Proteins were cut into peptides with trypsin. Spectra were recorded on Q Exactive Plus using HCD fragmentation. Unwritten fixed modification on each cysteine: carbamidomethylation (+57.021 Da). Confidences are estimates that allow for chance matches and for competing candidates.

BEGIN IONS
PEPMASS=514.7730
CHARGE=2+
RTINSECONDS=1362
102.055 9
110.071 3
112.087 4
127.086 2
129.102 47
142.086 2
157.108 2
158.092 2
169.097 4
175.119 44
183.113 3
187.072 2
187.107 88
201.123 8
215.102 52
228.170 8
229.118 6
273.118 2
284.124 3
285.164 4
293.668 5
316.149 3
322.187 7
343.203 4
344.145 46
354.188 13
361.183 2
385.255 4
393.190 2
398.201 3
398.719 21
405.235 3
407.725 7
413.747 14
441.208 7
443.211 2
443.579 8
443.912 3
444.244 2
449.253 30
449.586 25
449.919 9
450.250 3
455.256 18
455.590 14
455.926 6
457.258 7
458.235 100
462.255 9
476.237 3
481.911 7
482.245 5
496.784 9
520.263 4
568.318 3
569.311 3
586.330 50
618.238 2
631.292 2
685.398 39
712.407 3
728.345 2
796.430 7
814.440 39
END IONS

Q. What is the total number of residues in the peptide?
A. It has 9 residues.

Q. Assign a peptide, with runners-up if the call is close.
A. DVEVKPADR
How sure: 99%

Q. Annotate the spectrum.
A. 102.06 is imm E, 112.09 is imm R-NH3, 157.11 is y1-H2O, 158.09 is y1-NH3, 169.10 is internal PA, 175.12 is y1, 187.07 is internal AD, 187.11 is a2, 201.12 is internal VE-CO, 215.10 is b2, 228.17 is internal VK, 229.12 is internal VE, 273.12 is y2-NH3, 284.12 is internal PAD, 293.67 is y5++, 316.15 is a3, 343.20 is y6++, 344.15 is b3, 361.18 is y3, 398.72 is y7-H2O++, 407.73 is y7++, 441.21 is y4-NH3, 443.21 is b4, 457.26 is y8++, 458.24 is y4, 568.32 is y5-H2O, 586.33 is y5, 685.40 is y6, 796.43 is y7-H2O, 814.44 is y7

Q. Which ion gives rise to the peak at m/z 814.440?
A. You are looking at y7 at m/z 814.440, which corresponds to the last 7 residues (EVKPADR), charge 1+.

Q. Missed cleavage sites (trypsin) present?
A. No, none.

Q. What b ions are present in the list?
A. b2, b3 and b4.